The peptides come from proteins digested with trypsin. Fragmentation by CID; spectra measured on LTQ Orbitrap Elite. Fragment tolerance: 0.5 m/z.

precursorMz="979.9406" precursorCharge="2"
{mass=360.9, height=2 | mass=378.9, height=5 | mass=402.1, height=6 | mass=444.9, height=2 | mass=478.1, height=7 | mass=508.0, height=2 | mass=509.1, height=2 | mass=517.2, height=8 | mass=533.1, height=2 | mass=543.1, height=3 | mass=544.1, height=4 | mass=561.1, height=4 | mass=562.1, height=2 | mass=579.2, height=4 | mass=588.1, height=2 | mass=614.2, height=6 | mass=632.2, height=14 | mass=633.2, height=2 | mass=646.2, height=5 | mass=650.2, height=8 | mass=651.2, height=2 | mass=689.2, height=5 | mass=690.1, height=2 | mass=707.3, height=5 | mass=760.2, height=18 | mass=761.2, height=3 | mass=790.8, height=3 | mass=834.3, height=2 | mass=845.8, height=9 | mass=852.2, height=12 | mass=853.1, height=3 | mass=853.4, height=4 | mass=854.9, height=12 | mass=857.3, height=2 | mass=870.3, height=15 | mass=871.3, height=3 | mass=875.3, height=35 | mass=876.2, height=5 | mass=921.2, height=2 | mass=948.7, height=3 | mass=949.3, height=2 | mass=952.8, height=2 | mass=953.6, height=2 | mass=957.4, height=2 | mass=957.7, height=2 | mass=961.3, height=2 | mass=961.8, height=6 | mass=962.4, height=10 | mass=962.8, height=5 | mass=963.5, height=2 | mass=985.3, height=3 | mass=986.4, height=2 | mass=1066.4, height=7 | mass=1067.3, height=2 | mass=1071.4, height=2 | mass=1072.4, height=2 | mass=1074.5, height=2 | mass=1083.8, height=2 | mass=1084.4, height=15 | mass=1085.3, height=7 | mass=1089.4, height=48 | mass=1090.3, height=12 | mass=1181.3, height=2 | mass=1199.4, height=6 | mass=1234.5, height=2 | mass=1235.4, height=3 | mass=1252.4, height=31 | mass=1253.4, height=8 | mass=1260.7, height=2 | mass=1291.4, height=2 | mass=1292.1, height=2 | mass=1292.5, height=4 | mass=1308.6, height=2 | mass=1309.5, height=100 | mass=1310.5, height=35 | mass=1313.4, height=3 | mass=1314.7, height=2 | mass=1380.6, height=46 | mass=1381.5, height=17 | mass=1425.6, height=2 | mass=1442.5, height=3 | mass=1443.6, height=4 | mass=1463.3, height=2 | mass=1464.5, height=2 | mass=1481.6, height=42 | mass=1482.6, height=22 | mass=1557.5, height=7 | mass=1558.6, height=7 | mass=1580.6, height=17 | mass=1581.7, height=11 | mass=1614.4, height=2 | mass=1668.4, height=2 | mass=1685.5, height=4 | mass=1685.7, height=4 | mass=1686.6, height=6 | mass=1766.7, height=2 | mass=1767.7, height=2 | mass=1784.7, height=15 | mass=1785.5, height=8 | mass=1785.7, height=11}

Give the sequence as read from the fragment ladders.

The precursor at m/z 979.9406, charge 2+, has a neutral mass of 1957.867 Da.

y ions: C-terminus first, starting mass water plus a proton (19.018):
y? 402.1: +383.1 = a gap, left open
y? 517.2: +115.1 = D
y? 646.2: +129.0 = E
y? 760.2: +114.0 = N
y? 875.3: +115.1 = D
y? 1089.4: +214.1 = possibly D + V, or L/I + T (order not shown)
y? 1252.4: +163.0 = Y
y? 1309.5: +57.1 = G
y? 1380.6: +71.1 = A
y? 1481.6: +101.0 = T
y? 1580.6: +99.0 = V
From the final y ion to the full peptide (MH+): 378.3 = a gap, left open

b ladder, starting at 1.007 for a proton, read from the N-terminus:
b? 378.9: +377.9 = a gap, left open
b? 478.1: +99.2 = V
b? 579.2: +101.1 = T
b? 650.2: +71.0 = A
b? 707.3: +57.1 = G
b? 870.3: +163.0 = Y
b? 985.3: +115.0 = D
b? 1084.4: +99.1 = V
b? 1199.4: +115.0 = D
b? 1313.4: +114.0 = N
b? 1442.5: +129.1 = E
b? 1557.5: +115.0 = D
b? 1685.7: +128.2 = possibly K/Q, or A + G (order not shown)
b? 1784.7: +99.0 = V
The gap from the last b ion to the whole peptide (MH+, less water) is 156.2, which corresponds to R

These singly charged ions give only part of the sequence: <gap 377.9>VTAGYDVDNED<gap 128.2>VR.

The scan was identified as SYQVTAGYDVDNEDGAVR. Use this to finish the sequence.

377.9 Da is SYQ, whose residues add up to 378.154.
128.2 Da is GA, whose residues add up to 128.059.
Its calculated mass is 1957.865 Da, and the precursor gives 1957.867.

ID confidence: 99%
Assignments: y12 (1309.5) | y10 (1089.4) | y13 (1380.6) | y14 (1481.6) | y8 (875.3) | y12+i (1310.5) | y11 (1252.4) | y14+i (1482.6) | y7 (760.2) | y13+i (1381.5) | y15 (1580.6) | b10 (1084.4) | b8 (870.3) | b17 (1784.7) | b6-H2O (632.2) | y10+i (1090.3) | b8-H2O (852.2) | y16^2 (854.9) | y15+i (1581.7) | y16-H2O^2 (845.8) | y5 (517.2) | b6 (650.2) | b17+i (1785.5) | y11+i (1253.4) | b4 (478.1) | b10-H2O (1066.4) | b14+i (1558.6) | b14 (1557.5) | b10+i (1085.3) | b11 (1199.4) | y4 (402.1) | b3 (378.9) | b7 (707.3) | b7-H2O (689.2) | y6 (646.2) | y8+i (876.2) | b5-H2O (561.1) | b16 (1685.7) | y12-NH3 (1292.5) | b5 (579.2) | y7+i (761.2) | b8+i (871.3) | b8-H2O+i (853.1) | b12 (1313.4) | y15^2 (790.8) | b9 (985.3) | b13 (1442.5) | y11-NH3 (1235.4) | y12-H2O (1291.4) | y8-H2O (857.3) | y10-H2O (1071.4) | y14-NH3 (1464.5) | b6+i (651.2) | b17-H2O (1766.7) | b9+i (986.4) | b7-H2O+i (690.1)